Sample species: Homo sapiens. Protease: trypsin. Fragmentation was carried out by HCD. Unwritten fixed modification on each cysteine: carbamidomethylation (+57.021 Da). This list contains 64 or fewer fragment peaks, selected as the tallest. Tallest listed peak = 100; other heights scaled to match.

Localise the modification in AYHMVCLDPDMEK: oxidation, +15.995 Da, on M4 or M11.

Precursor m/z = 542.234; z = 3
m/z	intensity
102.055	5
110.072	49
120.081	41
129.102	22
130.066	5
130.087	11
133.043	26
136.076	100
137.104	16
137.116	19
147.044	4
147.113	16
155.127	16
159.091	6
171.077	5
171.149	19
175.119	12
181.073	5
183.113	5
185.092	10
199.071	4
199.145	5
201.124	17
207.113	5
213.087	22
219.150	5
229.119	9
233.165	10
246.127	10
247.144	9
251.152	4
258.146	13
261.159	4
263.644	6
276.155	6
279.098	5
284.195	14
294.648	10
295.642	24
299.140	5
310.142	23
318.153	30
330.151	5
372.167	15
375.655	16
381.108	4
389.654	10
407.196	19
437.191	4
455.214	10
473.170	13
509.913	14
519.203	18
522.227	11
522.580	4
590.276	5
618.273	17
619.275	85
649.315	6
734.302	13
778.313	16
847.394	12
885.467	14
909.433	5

It is on M4, making the peptide AYHM[+15.9949]VCLDPDMEK. y5^2 at 310.142, y3 at 407.196 and y5 at 619.275 can be explained by M4 but not by M11.

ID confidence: confident
Assignments:
* 102.06 = imm(E)
* 110.07 = imm(H)
* 129.10 = y1-H2O
* 130.07 = y2-NH3^2
* 130.09 = y1-NH3
* 133.04 = imm(C(cam))
* 136.08 = imm(Y)
* 147.11 = y1
* 185.09 = int DP-CO
* 201.12 = int LD-CO
* 207.11 = a2
* 213.09 = int DP
* 229.12 = int LD
* 258.15 = y2-H2O
* 276.16 = y2
* 310.14 = y5^2
* 372.17 = b3
* 389.65 = b6^2
* 407.20 = y3
* 437.19 = b7-H2O^2
* 473.17 = int PDME
* 519.20 = b4
* 522.23 = y4
* 590.28 = a5
* 618.27 = b5
* 619.28 = y5
* 734.30 = y6
* 847.39 = y7